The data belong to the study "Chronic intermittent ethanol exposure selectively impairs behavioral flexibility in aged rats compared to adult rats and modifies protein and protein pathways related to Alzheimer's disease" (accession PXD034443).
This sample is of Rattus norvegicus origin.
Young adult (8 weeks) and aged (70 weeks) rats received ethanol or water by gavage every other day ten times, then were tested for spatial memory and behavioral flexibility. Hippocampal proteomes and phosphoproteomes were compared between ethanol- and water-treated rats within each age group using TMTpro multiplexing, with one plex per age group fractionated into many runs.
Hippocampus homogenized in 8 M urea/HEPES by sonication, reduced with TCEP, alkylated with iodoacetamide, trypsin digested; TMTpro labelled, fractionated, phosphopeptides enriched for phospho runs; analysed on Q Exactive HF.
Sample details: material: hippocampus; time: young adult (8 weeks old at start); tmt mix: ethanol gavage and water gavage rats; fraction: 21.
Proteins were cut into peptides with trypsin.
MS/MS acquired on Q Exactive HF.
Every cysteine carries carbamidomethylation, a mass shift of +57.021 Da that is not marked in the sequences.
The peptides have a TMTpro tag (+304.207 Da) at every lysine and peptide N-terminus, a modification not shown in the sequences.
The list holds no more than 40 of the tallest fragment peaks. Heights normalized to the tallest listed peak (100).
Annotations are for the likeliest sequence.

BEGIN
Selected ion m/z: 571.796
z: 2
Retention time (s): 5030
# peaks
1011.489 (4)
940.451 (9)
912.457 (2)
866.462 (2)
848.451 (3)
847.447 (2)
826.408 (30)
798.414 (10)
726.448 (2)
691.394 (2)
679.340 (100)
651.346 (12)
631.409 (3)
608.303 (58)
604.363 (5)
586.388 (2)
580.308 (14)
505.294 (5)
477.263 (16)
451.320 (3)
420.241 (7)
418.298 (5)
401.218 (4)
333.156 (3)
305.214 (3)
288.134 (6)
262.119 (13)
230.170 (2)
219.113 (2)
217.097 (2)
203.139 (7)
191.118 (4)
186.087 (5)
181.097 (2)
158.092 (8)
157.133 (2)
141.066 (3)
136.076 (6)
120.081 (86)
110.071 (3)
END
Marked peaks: immonium F 120.081; NA-CO internal 158.092; NA internal 186.087; AF-CO internal 191.118; y2 203.139; AF internal 219.113; FN internal 262.119; cleaved tag 305.214; AFN internal 333.156; b1 420.241; b2 477.263; a3 580.308; b3 608.303; a4 651.346; b4 679.340; a5 798.414; b5 826.408; a6 912.457; b6 940.451; b7 1011.489
Interpretation: DGMAFNAL (0.99)
Molecular formula: C44[13C]7H80N10[15N]2O15S | Calculated mass: 1141.5762 Da | Matched intensity: 86% | Bond coverage: 7 of 7 | Source protein: Spectrin beta chain (Sptbn1, A6JQC5) | Protein positions: 204-211 | Organism: Rattus norvegicus